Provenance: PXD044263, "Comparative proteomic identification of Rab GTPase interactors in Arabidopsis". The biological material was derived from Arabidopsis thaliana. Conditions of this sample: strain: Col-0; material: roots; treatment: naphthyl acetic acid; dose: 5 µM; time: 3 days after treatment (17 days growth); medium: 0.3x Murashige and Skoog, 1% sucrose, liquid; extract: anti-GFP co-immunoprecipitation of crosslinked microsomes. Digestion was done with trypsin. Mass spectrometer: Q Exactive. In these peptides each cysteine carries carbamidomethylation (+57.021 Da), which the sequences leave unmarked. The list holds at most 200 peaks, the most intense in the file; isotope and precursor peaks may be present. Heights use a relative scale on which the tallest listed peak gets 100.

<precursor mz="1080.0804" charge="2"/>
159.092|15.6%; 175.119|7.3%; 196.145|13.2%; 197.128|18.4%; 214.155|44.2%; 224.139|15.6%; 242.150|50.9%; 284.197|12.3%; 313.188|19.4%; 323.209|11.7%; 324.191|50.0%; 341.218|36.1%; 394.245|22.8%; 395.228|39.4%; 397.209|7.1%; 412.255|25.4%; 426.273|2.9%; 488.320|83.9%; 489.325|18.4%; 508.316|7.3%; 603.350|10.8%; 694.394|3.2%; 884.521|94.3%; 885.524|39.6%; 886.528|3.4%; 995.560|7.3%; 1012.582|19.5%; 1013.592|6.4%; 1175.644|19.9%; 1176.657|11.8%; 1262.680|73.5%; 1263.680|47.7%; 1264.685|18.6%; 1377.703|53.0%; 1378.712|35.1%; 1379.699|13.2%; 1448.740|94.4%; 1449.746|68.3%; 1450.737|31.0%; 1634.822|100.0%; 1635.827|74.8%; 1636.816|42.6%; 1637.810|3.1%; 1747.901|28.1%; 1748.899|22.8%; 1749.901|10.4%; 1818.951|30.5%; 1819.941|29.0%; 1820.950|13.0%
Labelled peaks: 159.092 = immonium W | 175.119 = y1 | 214.155 = a2 | 224.139 = b2-H2O | 242.150 = b2 | 284.197 = int LVA | 323.209 = b3-H2O | 324.191 = b3-NH3 | 341.218 = b3 | 394.245 = b4-H2O | 395.228 = b4-NH3 | 397.209 = int PALD | 412.255 = b4 | 488.320 = y4 | 489.325 = y4 13C | 508.316 = b5-NH3 | 603.350 = y5 | 694.394 = b6-NH3 | 884.521 = y8 | 885.524 = y8 13C | 886.528 = y8 13C2 | 995.560 = y9-NH3 | 1012.582 = y9 | 1013.592 = y9 13C | 1175.644 = y10 | 1176.657 = y10 13C | 1262.680 = y11 | 1263.680 = y11 13C | 1264.685 = y11 13C2 | 1377.703 = y12 | 1378.712 = y12 13C | 1448.740 = y13 | 1449.746 = y13 13C | 1634.822 = y14 | 1635.827 = y14 13C | 1747.901 = y15 | 1748.899 = y15 13C | 1749.901 = y15 13C2 | 1818.951 = y16 | 1819.941 = y16 13C | 1820.950 = y16 13C2
Call: QLVALWADSYQPALDLLSR
Confidence: 0.99
Mods: none; Formula: C99H155N25O29; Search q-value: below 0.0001; Observed mass: 2158.146 Da; Stretches of unproven order: Q1-L2, P12-L14, L16-S18